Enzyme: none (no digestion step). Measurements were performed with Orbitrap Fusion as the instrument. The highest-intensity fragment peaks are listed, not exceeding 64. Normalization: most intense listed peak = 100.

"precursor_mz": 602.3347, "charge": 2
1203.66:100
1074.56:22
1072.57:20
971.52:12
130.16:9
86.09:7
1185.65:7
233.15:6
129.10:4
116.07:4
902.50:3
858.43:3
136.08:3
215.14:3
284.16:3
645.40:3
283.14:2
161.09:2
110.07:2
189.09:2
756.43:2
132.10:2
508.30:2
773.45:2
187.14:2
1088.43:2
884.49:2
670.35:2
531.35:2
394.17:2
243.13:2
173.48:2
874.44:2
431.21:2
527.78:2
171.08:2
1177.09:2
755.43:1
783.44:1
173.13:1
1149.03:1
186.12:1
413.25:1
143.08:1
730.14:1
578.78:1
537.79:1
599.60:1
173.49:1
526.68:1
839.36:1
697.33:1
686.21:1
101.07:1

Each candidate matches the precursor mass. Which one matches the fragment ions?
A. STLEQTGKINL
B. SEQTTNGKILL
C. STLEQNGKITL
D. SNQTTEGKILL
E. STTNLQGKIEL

The answer is C.

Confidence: 99%
Peak assignments: p (1203.66); b10 (1072.57); b9 (971.52); imm(L/I) (86.09); y2 (233.15); y8 (902.50); b8 (858.43); y2-H2O (215.14); b3-H2O (284.16); y6 (645.40); a2 (161.09); b2 (189.09); y7-NH3 (756.43); y1 (132.10); y9++ (508.30); y7 (773.45); y8-H2O (884.49); y5 (531.35); b4 (431.21); b10-H2O++ (527.78); b2-H2O (171.08); y7-H2O (755.43); internal NGKI (413.25); imm(Q) (101.07)